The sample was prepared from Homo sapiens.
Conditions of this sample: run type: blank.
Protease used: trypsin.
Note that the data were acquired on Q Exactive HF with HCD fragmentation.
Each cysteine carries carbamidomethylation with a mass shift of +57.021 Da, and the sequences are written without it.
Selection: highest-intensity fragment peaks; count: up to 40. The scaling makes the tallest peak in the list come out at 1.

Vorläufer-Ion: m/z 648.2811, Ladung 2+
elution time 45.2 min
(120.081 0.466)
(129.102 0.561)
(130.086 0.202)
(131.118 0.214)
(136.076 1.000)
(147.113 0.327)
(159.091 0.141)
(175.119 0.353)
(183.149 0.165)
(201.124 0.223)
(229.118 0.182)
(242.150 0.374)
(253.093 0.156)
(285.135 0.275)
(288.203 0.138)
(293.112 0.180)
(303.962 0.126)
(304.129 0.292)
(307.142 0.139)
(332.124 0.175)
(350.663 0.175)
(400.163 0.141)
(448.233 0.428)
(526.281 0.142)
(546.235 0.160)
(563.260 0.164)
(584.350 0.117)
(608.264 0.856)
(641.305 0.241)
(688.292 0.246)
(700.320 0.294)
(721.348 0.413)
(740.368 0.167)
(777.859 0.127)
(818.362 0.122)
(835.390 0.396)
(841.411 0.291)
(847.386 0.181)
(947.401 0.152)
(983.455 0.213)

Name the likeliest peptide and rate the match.
1. [Gln->pyro-Glu]-QGYENLCCLR (99%)

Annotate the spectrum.
y1+ 175.119 | y2+ 288.203 | y3+ 448.233 | y4+ 608.264 | y5+ 721.348 | y6+ 835.390 | b3+ 332.124 | b6+ 688.292 | y6-NH3+ 818.362 | y7-NH3+ 947.401 | a3+ 304.129 | internal-YE 293.112 | Imm-Y 136.076

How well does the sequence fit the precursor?
The deviation from the calculated m/z of 648.2790 is +3.2 ppm.

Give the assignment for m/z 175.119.
mz=175.119; ion=y1+; description=the last residue (R), charge 1+

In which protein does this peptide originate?
Protein BUD31 homolog (BUD31, P41223), residues 95 to 104.

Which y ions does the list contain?
y1, y2, y3, y4, y5 and y6.